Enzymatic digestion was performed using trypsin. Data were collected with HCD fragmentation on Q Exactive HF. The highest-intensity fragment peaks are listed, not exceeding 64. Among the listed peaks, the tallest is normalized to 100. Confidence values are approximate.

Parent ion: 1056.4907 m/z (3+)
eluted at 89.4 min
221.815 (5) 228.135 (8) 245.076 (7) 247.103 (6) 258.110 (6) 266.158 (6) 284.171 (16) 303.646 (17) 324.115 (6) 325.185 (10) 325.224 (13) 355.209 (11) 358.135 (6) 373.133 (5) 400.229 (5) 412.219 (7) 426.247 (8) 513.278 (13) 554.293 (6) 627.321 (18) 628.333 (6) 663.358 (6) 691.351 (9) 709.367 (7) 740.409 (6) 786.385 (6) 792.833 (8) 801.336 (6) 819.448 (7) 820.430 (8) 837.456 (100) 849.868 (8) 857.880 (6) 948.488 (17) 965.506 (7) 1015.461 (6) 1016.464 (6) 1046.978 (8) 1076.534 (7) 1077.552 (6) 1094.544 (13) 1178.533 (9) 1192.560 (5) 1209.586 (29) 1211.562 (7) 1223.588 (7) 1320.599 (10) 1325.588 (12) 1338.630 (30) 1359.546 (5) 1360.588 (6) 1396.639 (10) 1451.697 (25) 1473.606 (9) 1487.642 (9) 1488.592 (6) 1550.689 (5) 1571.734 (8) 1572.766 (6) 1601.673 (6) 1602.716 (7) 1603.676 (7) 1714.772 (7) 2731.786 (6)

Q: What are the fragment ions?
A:
ion	m/z
internal LN	228.135
internal ED	245.076
internal EQ	258.110
y2-H2O	266.158
y2	284.171
internal PLN	325.185
internal PVK	325.224
y3	355.209
b3	358.135
internal DEQ	373.133
internal PLNS	412.219
y4	426.247
y5	513.278
internal PLNSAA	554.293
y6	627.321
y7	740.409
y8-H2O	819.448
y8-NH3	820.430
y8	837.456
y9-NH3	948.488
y9	965.506
y10-H2O	1076.534
y10	1094.544
y11-NH3	1192.560
y11	1209.586
y12	1338.630
b11-NH3	1359.546
y13	1451.697

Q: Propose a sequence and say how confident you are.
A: DQNNC[+57.0215]PVKPC[+57.0215]YLNILEDEQPLNSAAHK - 0.90

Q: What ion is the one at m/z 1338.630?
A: The signal at m/z 1338.630 is annotated y12: the last 12 residues (EDEQPLNSAAHK), charge 1+.

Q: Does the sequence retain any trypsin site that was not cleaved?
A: Zero missed sites.

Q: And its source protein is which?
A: Pericentriolar material 1 protein (PCM1, Q15154, Homo sapiens), residues 1863 to 1889.

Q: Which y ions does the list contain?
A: y2, y3, y4, y5, y6, y7, y8, y9, y10, y11, y12 and y13.